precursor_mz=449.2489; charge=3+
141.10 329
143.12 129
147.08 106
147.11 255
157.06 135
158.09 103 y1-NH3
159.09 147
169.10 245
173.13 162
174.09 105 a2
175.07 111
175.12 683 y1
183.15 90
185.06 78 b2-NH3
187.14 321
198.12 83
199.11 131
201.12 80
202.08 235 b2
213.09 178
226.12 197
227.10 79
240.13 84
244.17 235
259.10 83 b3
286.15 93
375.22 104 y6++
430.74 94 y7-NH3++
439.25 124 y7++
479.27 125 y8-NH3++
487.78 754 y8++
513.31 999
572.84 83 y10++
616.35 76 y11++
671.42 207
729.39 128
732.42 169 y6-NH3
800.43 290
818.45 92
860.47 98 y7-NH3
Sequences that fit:
  NSGLPQGTFIRR 0.99
PTMs: none
Chemical formula: C58H96N20O17
Mass error: -1.0 ppm
Intensity explained: 37%
Backbone bonds with an ion: 7 of 11
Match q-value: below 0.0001
Protein: EF-hand domain-containing family member C2 (EFHC2, A0A3Q2IC36)
Location: 156-167
Observed mass: 1344.725 Da

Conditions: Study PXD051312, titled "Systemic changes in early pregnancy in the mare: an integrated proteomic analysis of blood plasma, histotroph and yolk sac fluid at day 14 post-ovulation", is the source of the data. Organism: Equus caballus. The enzyme used for digestion was trypsin. The technique used to fragment the peptides was HCD.